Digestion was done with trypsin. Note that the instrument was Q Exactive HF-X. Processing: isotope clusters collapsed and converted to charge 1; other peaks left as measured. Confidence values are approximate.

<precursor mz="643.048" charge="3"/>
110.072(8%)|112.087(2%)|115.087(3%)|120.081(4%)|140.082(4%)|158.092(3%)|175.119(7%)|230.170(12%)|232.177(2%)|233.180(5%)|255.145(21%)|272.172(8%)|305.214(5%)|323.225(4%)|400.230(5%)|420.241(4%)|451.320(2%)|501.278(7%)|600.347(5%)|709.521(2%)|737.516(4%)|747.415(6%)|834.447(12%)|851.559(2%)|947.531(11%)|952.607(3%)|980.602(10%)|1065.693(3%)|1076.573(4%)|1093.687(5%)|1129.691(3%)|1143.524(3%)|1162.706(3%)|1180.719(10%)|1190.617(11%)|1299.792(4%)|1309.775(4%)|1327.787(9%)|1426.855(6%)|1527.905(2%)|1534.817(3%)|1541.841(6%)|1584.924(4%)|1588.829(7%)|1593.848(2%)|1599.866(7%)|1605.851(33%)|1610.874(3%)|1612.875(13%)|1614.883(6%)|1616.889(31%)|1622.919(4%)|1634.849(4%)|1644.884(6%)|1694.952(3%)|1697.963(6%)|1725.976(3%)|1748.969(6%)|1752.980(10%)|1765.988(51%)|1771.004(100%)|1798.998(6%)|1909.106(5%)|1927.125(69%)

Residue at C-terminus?
R (arginine).

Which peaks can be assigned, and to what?
m/z 175.119: y1
m/z 272.172: y2
m/z 400.230: y4
m/z 501.278: y5
m/z 600.347: y6
m/z 747.415: y7
m/z 834.447: y8
m/z 947.531: y9
m/z 1076.573: y10
m/z 1190.617: y11
m/z 737.516: b1
m/z 851.559: b2
m/z 980.602: b3
m/z 1093.687: b4
m/z 1180.719: b5
m/z 1327.787: b6
m/z 1426.855: b7
m/z 1527.905: b8
m/z 1584.924: b9
m/z 158.092: y1-NH3
m/z 255.145: y2-NH3
m/z 1162.706: b5-H2O
m/z 1309.775: b6-H2O
m/z 709.521: a1
m/z 952.607: a3
m/z 1065.693: a4
m/z 1299.792: a6
m/z 1927.125: p
m/z 112.087: imm. R-NH3
m/z 120.081: imm. F
m/z 305.214: cleaved tag

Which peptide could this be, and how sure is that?
(tmtpro)-K(tmtpro)NELSFVTGAPR [high]

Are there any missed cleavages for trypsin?
Missed sites: 1, after K1.

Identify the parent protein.
Integrin alpha-7 isoform X1 (ITGA7, A0A9F2R4H5), residues 265 to 276.